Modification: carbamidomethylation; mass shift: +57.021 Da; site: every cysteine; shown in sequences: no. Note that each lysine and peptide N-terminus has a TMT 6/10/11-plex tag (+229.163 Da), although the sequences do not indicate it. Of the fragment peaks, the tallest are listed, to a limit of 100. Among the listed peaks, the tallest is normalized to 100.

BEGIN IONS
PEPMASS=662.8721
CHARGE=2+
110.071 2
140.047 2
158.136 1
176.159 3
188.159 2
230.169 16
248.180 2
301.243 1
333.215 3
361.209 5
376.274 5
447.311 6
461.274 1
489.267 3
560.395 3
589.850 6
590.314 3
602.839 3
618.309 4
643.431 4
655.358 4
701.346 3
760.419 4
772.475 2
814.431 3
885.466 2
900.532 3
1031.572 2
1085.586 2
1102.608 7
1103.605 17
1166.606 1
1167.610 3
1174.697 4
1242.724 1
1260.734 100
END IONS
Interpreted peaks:
376.274: y(1)+ +K
447.311: y(2)+ +A
560.395: y(3)+ +L
361.209: b(1)+ +M
489.267: b(2)+ +Q
618.309: b(3)+ +E
643.431: y(4)-CH4SO+
772.475: y(5)-CH4SO+
900.532: y(6)-CH4SO+
701.346: b(4)-CH4SO+
814.431: b(5)-CH4SO+
885.466: b(6)-CH4SO+
333.215: a(1)+
461.274: a(2)+
590.314: a(3)+
230.169: tag ion
Candidates, best first: {"MQEM[Oxidation]LAK": "80%", "MQEM[Oxidation]IAK": "10%"}
Leucine and isoleucine cannot be told apart here.
Observed mass: 1323.730 Da

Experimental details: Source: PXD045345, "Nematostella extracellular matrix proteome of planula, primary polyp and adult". The biological material was derived from Nematostella vectensis. Experimental condition: material: decellularized mesoglea (extracellular matrix). Proteins were cut into peptides with trypsin. The instrument was Q Exactive.